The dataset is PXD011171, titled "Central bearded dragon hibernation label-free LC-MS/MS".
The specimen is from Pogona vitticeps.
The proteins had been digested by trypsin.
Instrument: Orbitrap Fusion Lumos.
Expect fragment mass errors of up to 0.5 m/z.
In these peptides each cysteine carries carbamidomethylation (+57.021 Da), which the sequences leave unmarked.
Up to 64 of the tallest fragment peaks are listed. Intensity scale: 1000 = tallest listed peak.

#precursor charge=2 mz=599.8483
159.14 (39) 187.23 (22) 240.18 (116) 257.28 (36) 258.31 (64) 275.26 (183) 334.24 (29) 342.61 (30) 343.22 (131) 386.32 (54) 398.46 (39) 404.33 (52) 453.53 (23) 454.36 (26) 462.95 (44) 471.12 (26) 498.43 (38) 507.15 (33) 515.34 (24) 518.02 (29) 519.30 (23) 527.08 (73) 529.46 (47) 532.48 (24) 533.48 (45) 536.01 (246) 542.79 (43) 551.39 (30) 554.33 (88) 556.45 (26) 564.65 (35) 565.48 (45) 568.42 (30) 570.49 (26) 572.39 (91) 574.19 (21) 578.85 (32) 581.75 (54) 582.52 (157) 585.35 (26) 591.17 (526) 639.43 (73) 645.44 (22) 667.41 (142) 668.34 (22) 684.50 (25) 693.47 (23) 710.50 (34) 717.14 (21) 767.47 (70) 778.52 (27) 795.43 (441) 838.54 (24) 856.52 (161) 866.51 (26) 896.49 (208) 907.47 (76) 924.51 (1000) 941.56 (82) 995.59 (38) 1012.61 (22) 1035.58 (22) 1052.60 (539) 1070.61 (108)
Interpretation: SVRPNLQEKK 0.99
Chemical formula: C51H91N17O16
Theoretical neutral mass: 1197.6830 Da
Precursor error: -0.8 ppm
Explained intensity: 69%
Bond coverage: 8 of 9
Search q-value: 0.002
Taxon: Pogona vitticeps
Order not fixed by the main ion series: P4-N5
Ions assigned: 159.14 = a_2, 187.23 = b_2, 257.28 = y_2-H2O, 275.26 = y_2, 343.22 = b_3, 386.32 = y_3-H2O, 404.33 = y_3, 515.34 = y_4-NH3, 554.33 = b_5, 556.45 = y_9(2+), 591.17 = p-H2O(2+), 639.43 = a_6, 645.44 = y_5, 667.41 = b_6, 668.34 = b_6+i, 767.47 = a_7, 778.52 = b_7-NH3, 795.43 = b_7, 838.54 = y_7-H2O, 856.52 = y_7, 896.49 = a_8, 907.47 = b_8-NH3, 924.51 = b_8, 995.59 = y_8-NH3, 1012.61 = y_8, 1035.58 = b_9-NH3, 1052.60 = b_9